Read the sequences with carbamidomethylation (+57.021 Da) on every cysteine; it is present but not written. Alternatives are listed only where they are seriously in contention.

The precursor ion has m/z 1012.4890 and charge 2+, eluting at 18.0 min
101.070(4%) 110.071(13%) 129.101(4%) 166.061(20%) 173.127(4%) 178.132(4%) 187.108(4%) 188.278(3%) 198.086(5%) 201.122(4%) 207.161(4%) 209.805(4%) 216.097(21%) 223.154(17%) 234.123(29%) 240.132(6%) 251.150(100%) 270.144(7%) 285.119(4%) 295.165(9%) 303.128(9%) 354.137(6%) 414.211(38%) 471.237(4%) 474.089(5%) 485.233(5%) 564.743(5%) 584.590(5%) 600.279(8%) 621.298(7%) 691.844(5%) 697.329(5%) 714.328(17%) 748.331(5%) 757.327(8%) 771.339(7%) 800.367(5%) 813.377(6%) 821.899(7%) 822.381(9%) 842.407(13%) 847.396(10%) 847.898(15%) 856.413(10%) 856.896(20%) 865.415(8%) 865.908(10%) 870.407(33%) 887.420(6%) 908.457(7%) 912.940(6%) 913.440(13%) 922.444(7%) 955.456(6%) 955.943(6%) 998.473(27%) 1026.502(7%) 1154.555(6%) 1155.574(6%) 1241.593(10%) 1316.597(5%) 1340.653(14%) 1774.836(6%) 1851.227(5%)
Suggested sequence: LHYGENGVQKDVSQSSIY, high, 99%
Precursor error: -0.6 ppm
Backbone bonds with an ion: 13 of 17
Protein match: Semenogelin-1 (SEMG1, P04279)
Neutral mass: 2022.963 Da
Order not shown by the fragments: K10-D11, S13-S15, I17-Y18
Peak labels: b2 at 251.150, b3 at 414.211, b8 at 870.407, b9 at 998.473, int(SQ) at 216.097, b16-NH3²⁺ at 856.896, b6 at 714.328, a2 at 223.154, b12 at 1340.653, imm(H) at 110.071, b17-NH3²⁺ at 913.440, b16-H2O²⁺ at 856.413, b11 at 1241.593, y2 at 295.165, int(SQS) at 303.128, b16²⁺ at 865.415, b5 at 600.279, b15²⁺ at 821.899, y9 at 1026.502, b11²⁺ at 621.298, b7 at 771.339, y17²⁺ at 955.943, b15-NH3²⁺ at 813.377, y16²⁺ at 887.420, y10 at 1154.555, b17-H2O²⁺ at 912.940, int(SQ-H2O) at 198.086, b4 at 471.237, int(SQS-H2O) at 285.119, imm(Q) at 101.070, int(SI) at 201.122, int(SI-CO) at 173.127, int(VS) at 187.108

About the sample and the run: organism=Homo sapiens. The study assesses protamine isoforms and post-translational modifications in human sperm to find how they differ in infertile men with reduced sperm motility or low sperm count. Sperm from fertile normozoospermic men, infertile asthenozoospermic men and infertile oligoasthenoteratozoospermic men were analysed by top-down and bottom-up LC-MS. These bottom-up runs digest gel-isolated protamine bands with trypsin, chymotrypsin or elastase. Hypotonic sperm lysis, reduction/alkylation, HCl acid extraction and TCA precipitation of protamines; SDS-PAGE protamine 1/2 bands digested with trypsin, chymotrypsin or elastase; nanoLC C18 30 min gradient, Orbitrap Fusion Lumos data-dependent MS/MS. Recorded for this sample: material: sperm; extract: acid-extracted protamines, gel bands of protamine 1 and 2. Enzyme: trypsin. The mass spectrometer was Orbitrap Fusion Lumos.